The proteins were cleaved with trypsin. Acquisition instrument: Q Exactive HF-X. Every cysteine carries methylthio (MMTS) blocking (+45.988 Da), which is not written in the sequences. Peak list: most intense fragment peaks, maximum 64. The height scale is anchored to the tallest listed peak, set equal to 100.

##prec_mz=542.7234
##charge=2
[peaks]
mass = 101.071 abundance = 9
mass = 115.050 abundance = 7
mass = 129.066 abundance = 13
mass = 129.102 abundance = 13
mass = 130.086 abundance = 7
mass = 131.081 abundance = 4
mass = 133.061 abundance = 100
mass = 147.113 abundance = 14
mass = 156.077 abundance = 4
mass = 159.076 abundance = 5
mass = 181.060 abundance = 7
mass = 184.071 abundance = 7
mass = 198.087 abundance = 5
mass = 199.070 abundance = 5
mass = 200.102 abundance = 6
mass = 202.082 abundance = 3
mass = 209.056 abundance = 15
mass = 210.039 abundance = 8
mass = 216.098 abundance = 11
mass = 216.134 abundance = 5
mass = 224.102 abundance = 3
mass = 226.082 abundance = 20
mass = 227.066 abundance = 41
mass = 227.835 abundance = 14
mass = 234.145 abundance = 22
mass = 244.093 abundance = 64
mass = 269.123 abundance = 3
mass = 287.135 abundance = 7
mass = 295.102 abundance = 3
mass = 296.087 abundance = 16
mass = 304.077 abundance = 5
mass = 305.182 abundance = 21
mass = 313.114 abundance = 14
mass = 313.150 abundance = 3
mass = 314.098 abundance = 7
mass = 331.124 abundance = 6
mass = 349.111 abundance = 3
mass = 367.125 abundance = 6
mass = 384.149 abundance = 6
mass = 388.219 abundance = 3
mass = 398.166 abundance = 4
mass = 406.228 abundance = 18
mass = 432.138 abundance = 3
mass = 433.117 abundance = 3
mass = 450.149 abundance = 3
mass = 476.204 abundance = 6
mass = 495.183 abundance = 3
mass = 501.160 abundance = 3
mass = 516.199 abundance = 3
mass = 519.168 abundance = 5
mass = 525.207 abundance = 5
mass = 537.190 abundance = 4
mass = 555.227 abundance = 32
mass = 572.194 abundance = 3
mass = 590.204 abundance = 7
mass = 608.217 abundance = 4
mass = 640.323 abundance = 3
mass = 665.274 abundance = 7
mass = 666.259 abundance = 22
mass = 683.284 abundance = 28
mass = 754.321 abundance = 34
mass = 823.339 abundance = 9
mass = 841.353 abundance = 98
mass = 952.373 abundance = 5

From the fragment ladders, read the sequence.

The uncharged mass of the precursor at m/z 542.7234 (2+) is 1083.432 Da.

The y ions, taken from the C-terminus, build up from water plus a proton (19.018):
y1 147.113: +128.095 = K
y2 234.145: +87.032 = S
y3 305.182: +71.037 = A
y4 406.228: +101.046 = T
y5 555.227: +148.999 = C(+45.99)
y6 683.284: +128.057 = Q
y7 754.321: +71.037 = A
y8 841.353: +87.032 = S
MH+ - last y ion: 243.09 = perhaps D + Q, or E + N, or G + W (order unknown)

With a proton (1.007) as the starting point, the b ladder from the N-terminus reads:
b2 244.093: +243.086 = perhaps D + Q, or E + N, or G + W (order unknown)
b3 331.124: +87.031 = S

So far the sequence reads <gap 243.086>SAQCTASK, with masses in place of the unread parts.

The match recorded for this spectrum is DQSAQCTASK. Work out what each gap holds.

243.086 = DQ (calculated 243.086)
Calculated mass 1083.432 Da; observed 1083.432 Da.

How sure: 99%
Fragment assignments:
  101.07 imm Q
  129.10 y1-H2O
  130.09 y1-NH3
  131.08 int(SA-CO)
  147.11 y1
  159.08 int(SA)
  200.10 int(AQ)
  216.10 a2
  216.13 y2-H2O
  226.08 b2-H2O
  227.07 b2-NH3
  234.15 y2
  244.09 b2
  269.12 int(QSA-H2O)
  287.14 int(QSA)
  305.18 y3
  313.11 b3-H2O
  314.10 b3-NH3
  331.12 b3
  384.15 b4-H2O
  388.22 y4-H2O
  406.23 y4
  450.15 int(AQCT)
  476.20 y9-H2O++
  555.23 y5
  665.27 y6-H2O
  666.26 y6-NH3
  683.28 y6
  754.32 y7
  823.34 y8-H2O
  841.35 y8